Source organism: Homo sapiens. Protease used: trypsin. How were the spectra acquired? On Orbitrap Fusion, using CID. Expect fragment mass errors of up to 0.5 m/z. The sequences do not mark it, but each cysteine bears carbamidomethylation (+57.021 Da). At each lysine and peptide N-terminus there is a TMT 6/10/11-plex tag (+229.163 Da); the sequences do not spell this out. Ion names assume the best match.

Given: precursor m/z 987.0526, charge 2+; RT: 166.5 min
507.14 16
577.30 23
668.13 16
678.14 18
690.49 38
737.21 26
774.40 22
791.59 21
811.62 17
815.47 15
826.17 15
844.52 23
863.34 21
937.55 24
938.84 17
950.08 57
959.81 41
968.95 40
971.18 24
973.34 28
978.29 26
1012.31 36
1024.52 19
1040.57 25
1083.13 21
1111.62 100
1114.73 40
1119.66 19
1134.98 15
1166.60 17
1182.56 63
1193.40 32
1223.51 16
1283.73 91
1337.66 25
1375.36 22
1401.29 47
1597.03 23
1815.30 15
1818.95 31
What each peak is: 507.14 = y2 +MK; 737.21 = y4 +TE; 937.55 = y6 +SI; 1024.52 = y7 +S; 1111.62 = y8 +S; 1182.56 = y9 +A; 1283.73 = y10 +T; 1597.03 = y13 +SLL; 577.30 = b3 +FSL; 690.49 = b4 +L; 791.59 = b5 +T; 1337.66 = b11; 844.52 = b6-H2O; 978.29 = prec-H2O^2
Sequence: FSLLTASSSITEMK, probability 99%
Modified residues: only the fixed ones
Elemental formula: C82[13C]8H151N17[15N]2O27S
Calculated mass: 1972.0957 Da
Precursor error: -2.5 ppm
From protein: Brefeldin A-inhibited guanine nucleotide-exchange protein 2 (ARFGEF2, Q9Y6D5)
Protein's organism: Homo sapiens
Precursor neutral mass: 1972.091 Da